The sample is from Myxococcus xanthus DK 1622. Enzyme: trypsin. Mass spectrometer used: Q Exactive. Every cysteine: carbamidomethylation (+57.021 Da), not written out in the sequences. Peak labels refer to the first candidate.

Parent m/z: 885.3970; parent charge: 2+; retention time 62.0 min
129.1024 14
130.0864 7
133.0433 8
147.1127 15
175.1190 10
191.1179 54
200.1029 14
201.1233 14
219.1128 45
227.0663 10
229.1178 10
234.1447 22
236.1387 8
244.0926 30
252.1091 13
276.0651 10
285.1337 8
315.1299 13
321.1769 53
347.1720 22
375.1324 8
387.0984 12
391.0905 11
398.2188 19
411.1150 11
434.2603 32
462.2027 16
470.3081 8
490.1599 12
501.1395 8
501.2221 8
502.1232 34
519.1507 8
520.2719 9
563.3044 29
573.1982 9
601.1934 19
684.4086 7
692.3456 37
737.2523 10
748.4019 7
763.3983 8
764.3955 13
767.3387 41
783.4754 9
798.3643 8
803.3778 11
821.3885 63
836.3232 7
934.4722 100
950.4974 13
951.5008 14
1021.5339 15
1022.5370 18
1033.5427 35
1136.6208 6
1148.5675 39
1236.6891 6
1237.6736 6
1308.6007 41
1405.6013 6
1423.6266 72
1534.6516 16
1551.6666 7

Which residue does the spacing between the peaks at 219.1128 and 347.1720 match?
The spacing comes out at 128.0592. That corresponds to glutamine (Q), residue mass 128.0586.

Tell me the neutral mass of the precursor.
1768.779 Da, the result of (m/z minus 1.00728) times 2.

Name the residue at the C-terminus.
Lysine, symbol K.

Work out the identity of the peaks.
147.1127 → y1+
234.1447 → y2+
321.1769 → y3+
434.2603 → y4+
563.3044 → y5+
692.3456 → y6+
821.3885 → y7+
934.4722 → y8+
1033.5427 → y9+
1148.5675 → y10+
1308.6007 → y11+
1423.6266 → y12+
219.1128 → b2+
347.1720 → b3+
462.2027 → b4+
737.2523 → b6+
836.3232 → b7+
129.1024 → y1-H2O+
130.0864 → y1-NH3+
803.3778 → y7-H2O+
1534.6516 → y13-NH3+
767.3387 → y13-H2O++
191.1179 → a2+
200.1029 → internal AQ
201.1233 → internal LS
244.0926 → internal QD
276.0651 → internal DC
315.1299 → internal AQD
375.1324 → internal CDV
391.0905 → internal DCD
490.1599 → internal DCDV
501.2221 → internal LEEE
519.1507 → internal QDCD
133.0433 → C(cam) immonium

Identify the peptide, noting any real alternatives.
FAQDCDVLEEELSSK (confidence 99%)

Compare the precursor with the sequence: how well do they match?
Calculation gives m/z 885.3985, hence an error of -1.7 ppm.

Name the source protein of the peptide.
RNA polymerase sigma factor RpoD (rpoD, P17531), residues 312 to 326; number of other genes with the same peptide: 1.

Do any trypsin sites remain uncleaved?
No missed sites.

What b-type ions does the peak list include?
b2, b3, b4, b6 and b7.